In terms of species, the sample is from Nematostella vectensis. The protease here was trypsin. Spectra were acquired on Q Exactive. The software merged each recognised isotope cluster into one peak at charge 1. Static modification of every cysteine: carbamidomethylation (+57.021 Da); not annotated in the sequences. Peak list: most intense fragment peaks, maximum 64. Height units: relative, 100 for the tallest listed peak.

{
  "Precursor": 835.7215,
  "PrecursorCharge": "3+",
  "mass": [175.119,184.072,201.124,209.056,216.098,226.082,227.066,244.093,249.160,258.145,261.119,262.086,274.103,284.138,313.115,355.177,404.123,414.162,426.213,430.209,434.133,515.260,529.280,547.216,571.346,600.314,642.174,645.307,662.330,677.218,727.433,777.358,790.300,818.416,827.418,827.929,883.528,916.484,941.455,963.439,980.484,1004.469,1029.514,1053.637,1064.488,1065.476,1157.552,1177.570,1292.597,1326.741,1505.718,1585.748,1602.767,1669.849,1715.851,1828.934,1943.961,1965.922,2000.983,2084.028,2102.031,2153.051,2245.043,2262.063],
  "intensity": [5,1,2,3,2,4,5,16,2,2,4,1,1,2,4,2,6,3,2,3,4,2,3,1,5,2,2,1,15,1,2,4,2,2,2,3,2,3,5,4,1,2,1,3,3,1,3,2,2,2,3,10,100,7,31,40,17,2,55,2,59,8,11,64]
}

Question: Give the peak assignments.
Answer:
  175.119 y1
  216.098 a2
  226.082 b2-H2O
  227.066 b2-NH3
  244.093 b2
  262.086 internal-CT
  274.103 internal-TGD
  404.123 b3
  426.213 internal-PGRD
  434.133 internal-CTGD
  645.307 y5-NH3
  662.330 y5
  677.218 b6
  777.358 y6
  790.300 b7
  963.439 y7
  1064.488 y8
  1177.570 y9
  1292.597 y10
  1505.718 y12
  1585.748 y13-NH3
  1602.767 y13
  1715.851 y14
  1828.934 y15
  1943.961 y16
  2000.983 y17
  2084.028 y18-H2O
  2102.031 y18
  2245.043 y19-NH3
  2262.063 y19

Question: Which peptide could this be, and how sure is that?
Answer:
1. DQCTGDIIPGRDITWDQVMER, very high